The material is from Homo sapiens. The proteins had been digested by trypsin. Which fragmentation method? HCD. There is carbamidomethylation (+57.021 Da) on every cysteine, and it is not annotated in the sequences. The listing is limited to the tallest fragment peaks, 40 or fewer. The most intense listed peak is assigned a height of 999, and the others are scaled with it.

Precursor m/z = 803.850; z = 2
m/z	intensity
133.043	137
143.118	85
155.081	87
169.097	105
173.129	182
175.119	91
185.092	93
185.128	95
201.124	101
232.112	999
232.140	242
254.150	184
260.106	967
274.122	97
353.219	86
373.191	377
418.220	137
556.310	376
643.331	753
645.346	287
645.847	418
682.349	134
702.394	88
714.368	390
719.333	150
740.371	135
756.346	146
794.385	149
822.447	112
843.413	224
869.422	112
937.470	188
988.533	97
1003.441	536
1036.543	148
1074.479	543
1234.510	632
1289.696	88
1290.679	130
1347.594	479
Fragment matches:
175.119 y1
232.140 y2
418.220 y3
643.331 y5
714.368 y6
843.413 y7
1003.441 y8
1074.479 y9
1234.510 y10
1347.594 y11
260.106 b2
373.191 b3
133.043 a1
232.112 a2
169.097 internal-AP
274.122 internal-LC
Proposed peptide: CVLCACEAPQWGR [99%]
Modifications: only the fixed ones | Elemental formula: C66H103N21O20S3 | Calculated mass: 1605.6850 Da | Protein match: Chordin (CHRD, Q9H2X0) | Residues whose order the peaks leave open: C1-V2, P9-Q10